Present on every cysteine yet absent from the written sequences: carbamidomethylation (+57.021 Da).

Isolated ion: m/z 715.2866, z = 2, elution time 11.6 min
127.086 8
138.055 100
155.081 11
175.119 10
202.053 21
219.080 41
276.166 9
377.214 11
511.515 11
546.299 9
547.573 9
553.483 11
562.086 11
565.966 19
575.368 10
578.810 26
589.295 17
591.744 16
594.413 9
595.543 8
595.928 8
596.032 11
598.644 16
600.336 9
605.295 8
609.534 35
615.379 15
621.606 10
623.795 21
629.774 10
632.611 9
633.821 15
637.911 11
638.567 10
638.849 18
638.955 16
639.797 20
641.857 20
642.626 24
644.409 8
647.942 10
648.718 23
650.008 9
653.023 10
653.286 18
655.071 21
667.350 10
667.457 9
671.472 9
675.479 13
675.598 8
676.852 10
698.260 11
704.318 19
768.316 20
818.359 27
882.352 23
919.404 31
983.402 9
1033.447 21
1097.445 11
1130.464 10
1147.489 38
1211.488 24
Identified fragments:
175.119: y1 +R
276.166: y2 +T
377.214: y3 +T
653.286: y5 +M[Oxidation]E
768.316: y6 +D
882.352: y7 +N
983.402: y8 +T
1097.445: y9 +N
1211.488: y10 +N
219.080: b2 +AM[Oxidation]
704.318: y6-CH4SO
818.359: y7-CH4SO
919.404: y8-CH4SO
1033.447: y9-CH4SO
1147.489: y10-CH4SO
155.081: b2-CH4SO
Sequence: AM[Oxidation]NNTNDM[Oxidation]ETTR
Reliability: very high
Other candidates: -
Elemental formula: C52H88N18O25S2; Calculated monoisotopic mass: 1428.5609 Da; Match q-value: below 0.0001; From protein: CTNNB1 (MEDL_30816, A0A8S3S9Q1); Residues: 82-93; Protein's organism: Mytilus edulis

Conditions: Sample: Mytilus edulis. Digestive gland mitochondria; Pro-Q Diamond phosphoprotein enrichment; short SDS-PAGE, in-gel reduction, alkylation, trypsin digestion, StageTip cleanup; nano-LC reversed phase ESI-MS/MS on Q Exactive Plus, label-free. Digestion: trypsin.